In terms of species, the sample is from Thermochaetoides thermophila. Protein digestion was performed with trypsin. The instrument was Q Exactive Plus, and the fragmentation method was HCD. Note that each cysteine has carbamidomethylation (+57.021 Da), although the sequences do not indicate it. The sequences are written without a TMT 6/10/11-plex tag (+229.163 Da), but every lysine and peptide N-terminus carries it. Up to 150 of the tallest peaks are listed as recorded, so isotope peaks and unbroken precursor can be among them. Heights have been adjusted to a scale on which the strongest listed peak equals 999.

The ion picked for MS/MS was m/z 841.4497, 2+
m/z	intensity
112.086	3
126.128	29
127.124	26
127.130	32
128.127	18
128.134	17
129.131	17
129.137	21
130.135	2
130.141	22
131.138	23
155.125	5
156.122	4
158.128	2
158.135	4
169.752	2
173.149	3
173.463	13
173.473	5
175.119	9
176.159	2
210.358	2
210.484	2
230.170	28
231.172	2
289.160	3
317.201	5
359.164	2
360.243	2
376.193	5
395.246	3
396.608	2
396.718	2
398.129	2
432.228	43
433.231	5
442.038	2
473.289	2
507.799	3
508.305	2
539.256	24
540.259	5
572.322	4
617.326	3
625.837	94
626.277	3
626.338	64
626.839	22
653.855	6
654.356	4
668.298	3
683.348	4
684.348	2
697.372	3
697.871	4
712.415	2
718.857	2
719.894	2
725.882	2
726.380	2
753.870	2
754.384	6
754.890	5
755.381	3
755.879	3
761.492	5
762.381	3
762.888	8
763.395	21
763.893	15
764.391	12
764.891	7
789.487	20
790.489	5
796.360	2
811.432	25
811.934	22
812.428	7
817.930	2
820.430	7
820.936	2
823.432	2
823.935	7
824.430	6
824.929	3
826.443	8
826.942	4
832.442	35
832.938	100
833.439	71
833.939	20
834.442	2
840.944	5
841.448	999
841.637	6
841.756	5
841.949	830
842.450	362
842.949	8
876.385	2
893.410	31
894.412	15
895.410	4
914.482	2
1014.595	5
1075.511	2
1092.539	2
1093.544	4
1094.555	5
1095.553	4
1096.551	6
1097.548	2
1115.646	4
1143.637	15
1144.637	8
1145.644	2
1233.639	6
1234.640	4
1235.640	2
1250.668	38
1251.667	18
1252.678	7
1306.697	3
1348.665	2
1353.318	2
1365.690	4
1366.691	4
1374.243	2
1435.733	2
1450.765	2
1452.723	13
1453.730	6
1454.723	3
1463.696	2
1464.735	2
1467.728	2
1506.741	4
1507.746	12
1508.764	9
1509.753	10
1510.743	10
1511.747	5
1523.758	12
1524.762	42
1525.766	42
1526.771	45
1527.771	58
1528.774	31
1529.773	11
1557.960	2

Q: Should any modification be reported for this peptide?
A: No.

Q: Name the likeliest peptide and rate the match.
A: SDKPQEYSGGR (prob. 0.99)

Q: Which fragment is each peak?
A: 175.119 (y1+); 289.160 (y3+); 376.193 (y4+); 539.256 (y5+); 668.298 (y6+); 796.360 (y7+); 893.410 (y8+); 1250.668 (y9+); 625.837 (y9++); 1365.690 (y10+); 683.348 (y10++); 317.201 (b1+); 432.228 (b2+); 789.487 (b3+); 1014.595 (b5+); 507.799 (b5++); 1143.637 (b6+); 572.322 (b6++); 1306.697 (b7+); 653.855 (b7++); 697.372 (b8++); 1450.765 (b9+); 725.882 (b9++); 754.384 (b10++); 359.164 (y4-NH3+); 876.385 (y8-NH3+); 1233.639 (y9-NH3+); 617.326 (y9-NH3++); 1348.665 (y10-NH3+); 761.492 (a3+); 1115.646 (a6+); 832.442 (parent-H2O++); 832.938 (parent-NH3++); 841.448 (parent++); 473.289 (internal DK); 712.415 (internal KPQE); 112.086 (immonium R-NH3); 230.170 (cleaved tag); 126.128 (reporter ion); 127.124 (reporter ion); 127.130 (reporter ion); 128.127 (reporter ion); 128.134 (reporter ion); 129.131 (reporter ion); 129.137 (reporter ion); 130.135 (reporter ion); 130.141 (reporter ion); 131.138 (reporter ion); 231.172 (cleaved tag 13C); 433.231 (b2+ 13C); 508.305 (b5++ 13C); 540.259 (y5+ 13C); 626.338 (y9++ 13C); 626.839 (y9++ 13C2); 654.356 (b7++ 13C); 697.871 (b8++ 13C); 726.380 (b9++ 13C); 754.890 (b10++ 13C); 790.489 (b3+ 13C); 833.439 (parent-NH3++ 13C); 833.939 (parent-NH3++ 13C2); 834.442 (parent-NH3++ 13C3); 841.949 (parent++ 13C); 842.450 (parent++ 13C2); 842.949 (parent++ 13C3); 894.412 (y8+ 13C); 895.410 (y8+ 13C2); 1144.637 (b6+ 13C); 1145.644 (b6+ 13C2); 1234.640 (y9-NH3+ 13C); 1235.640 (y9-NH3+ 13C2); 1251.667 (y9+ 13C); 1252.678 (y9+ 13C2); 1366.691 (y10+ 13C)

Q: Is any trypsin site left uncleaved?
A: None.